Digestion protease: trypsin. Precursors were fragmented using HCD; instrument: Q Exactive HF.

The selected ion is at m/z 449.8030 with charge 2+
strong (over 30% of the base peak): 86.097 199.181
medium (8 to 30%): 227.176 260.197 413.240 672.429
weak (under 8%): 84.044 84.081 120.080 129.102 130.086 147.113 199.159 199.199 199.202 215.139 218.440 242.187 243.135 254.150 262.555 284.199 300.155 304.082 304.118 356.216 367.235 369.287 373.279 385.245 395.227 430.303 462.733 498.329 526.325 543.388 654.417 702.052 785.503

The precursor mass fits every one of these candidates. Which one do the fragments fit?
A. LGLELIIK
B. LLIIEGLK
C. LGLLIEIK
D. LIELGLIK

Answer: D, LIELGLIK.

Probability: 0.99
Assigned peaks: 84.044 is Imm-E-H2O, 84.081 is Imm-K-NH3, 86.097 is Imm-L/I, 129.102 is y1-H2O, 130.086 is y1-NH3, 147.113 is y1, 199.181 is a2, 215.139 is internal IE-CO, 227.176 is b2, 242.187 is y2-H2O, 243.135 is internal IE, 260.197 is y2, 284.199 is internal LGL, 300.155 is internal ELG, 356.216 is b3, 373.279 is y3, 413.240 is internal IELG, 430.303 is y4, 498.329 is a5, 526.325 is b5, 543.388 is y5, 654.417 is y6-H2O, 672.429 is y6